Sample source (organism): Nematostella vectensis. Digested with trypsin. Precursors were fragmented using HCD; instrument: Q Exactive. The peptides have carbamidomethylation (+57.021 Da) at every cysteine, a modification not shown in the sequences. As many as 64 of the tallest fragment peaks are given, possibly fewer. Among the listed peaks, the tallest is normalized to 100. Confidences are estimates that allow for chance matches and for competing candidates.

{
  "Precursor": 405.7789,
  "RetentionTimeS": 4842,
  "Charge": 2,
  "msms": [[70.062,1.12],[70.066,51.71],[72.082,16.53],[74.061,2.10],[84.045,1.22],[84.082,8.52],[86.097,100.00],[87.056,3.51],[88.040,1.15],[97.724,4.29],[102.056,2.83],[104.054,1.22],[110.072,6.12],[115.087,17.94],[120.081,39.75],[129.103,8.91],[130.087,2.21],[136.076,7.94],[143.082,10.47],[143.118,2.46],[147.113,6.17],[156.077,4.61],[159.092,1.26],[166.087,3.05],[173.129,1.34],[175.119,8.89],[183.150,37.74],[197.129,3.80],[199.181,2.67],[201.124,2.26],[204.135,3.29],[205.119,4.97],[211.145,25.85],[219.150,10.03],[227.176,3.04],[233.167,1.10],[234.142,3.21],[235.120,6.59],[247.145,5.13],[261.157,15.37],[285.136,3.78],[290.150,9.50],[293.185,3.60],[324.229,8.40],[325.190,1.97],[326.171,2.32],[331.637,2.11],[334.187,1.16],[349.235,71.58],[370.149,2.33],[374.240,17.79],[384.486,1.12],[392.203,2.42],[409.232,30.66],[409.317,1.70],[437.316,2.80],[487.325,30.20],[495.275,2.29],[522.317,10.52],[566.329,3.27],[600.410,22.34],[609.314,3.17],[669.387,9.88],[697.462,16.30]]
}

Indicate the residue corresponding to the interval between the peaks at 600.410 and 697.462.
With a residue mass of 97.053, proline (P) matches the gap of 97.052.

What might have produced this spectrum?
LPIILGGK, probability 0.99

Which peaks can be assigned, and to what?
- 86.097: L/I immonium
- 349.235: y7++
- 70.066: P immonium
- 183.150: a2
- 487.325: y5
- 211.145: b2
- 600.410: y6
- 374.240: y4
- 697.462: y7
- 261.157: y3
- 129.103: y1-H2O
- 84.082: K-NH3 immonium
- 324.229: b3
- 147.113: y1
- 204.135: y2
- 227.176: internal-II
- 437.316: b4
- 199.181: internal-II-CO
- 130.087: y1-NH3
- 409.317: a4